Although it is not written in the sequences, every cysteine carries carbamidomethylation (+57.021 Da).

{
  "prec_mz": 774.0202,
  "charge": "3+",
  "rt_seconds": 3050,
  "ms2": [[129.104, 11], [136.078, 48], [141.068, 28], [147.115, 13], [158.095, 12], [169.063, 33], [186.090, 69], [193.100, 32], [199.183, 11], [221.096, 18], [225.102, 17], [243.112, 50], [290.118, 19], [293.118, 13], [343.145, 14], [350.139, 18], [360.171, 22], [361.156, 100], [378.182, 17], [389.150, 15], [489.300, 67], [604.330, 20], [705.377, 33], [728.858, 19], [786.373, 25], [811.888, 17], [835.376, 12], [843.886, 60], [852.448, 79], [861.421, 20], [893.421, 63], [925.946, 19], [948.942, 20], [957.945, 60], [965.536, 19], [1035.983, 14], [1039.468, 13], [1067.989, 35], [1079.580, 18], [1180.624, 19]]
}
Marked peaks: y6 at 852.448 | b2 at 186.090 | y3 at 489.300 | y14++ at 893.421 | y13++ at 843.886 | y15++ at 957.945 | b3 at 243.112 | immonium Y at 136.078 | y17++ at 1067.989 | y5 at 705.377 | b2-NH3 at 169.063 | int. GY-CO at 193.100 | y12++ at 786.373 | y14-CH4SO++ at 861.421 | y4 at 604.330 | y15-H2O++ at 948.942 | y7 at 965.536 | y11++ at 728.858 | y15-CH4SO++ at 925.946 | y9 at 1180.624 | int. GY at 221.096 | int. GYE at 350.139 | y8 at 1079.580 | b3-H2O at 225.102 | y13-CH4SO++ at 811.888 | b4-NH3 at 389.150 | y17-CH4SO++ at 1035.983 | y1 at 147.115 | y16++ at 1039.468 | int. YE at 293.118 | y13-NH3++ at 835.376 | a2 at 158.095 | y1-H2O at 129.104
Top candidate: ANGYEVDDEM(+15.99)TNIFTDWRK
Est. probability: 0.99
Modified residues: oxidation on M10
Elemental formula: C100H146N26O36S
Monoisotopic mass: 2319.0114 Da
Explained intensity: 82%
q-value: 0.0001
Species: Carnobacterium divergens
Precursor neutral mass: 2319.039 Da
Order taken from the database: A1-N2, E9-M10, W17-R18

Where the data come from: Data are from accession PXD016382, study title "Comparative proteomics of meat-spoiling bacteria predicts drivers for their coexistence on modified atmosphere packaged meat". Conditions of this sample: material: bacterial cells; medium: meat simulation medium; time: exponential growth phase. The protease used was trypsin. Instrument: Q Exactive HF-X (fragmentation by HCD).